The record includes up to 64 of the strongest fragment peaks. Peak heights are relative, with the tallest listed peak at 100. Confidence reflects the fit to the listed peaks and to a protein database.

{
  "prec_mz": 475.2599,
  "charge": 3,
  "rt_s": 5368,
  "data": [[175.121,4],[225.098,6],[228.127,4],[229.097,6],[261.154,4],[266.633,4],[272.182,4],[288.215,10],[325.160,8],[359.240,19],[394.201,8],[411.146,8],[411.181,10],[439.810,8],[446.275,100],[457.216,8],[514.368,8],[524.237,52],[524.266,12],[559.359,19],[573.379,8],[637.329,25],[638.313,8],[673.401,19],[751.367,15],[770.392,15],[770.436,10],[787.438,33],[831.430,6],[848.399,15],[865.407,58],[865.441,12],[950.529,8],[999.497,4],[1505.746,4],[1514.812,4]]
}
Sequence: HSADILNNLSALR
Match confidence: high, 99%
Not ruled out: n/a
Formula: C60H102N20O20 | Precursor mass error: -0.0 ppm | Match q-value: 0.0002 | Protein's organism: Fasciola hepatica | Measured neutral mass: 1422.758 Da | Residues the ladder does not order: H1-S2, A3-I5, A11-L12
Marked peaks: 175.121: y1 | 359.240: y3 | 446.275: y4 | 559.359: y5 | 673.401: y6 | 787.438: y7 | 225.098: b2 | 524.237: b5 | 637.329: b6 | 751.367: b7 | 865.407: b8 | 848.399: b8-NH3 | 524.266: b10-H2O(2+)

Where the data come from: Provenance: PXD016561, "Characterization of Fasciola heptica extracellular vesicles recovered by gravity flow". Organism: Fasciola hepatica. The study characterises the protein cargo of extracellular vesicles released in vitro by adult Fasciola hepatica and isolated by a gravity flow dialysis method, comparing it with vesicles from differential centrifugation, and tests their immunomodulatory effects on murine dendritic cells. The deposited data are a shotgun proteomics identification of the gravity-flow vesicles. Extracellular vesicles from 5 h adult worm excretory-secretory culture, concentrated by gravity flow dialysis (1000 kDa) and 0.2 µm filtered; in-solution trypsin digestion, C18 stage tip, nanoLC-ESI-MS/MS on Orbitrap Fusion, Mascot/Scaffold search. Recorded for this sample: material: extracellular vesicles from excretory-secretory products; time: adult stage, 5 h culture; extract: gravity flow dialysis isolation. The protein sample was treated with trypsin for digestion.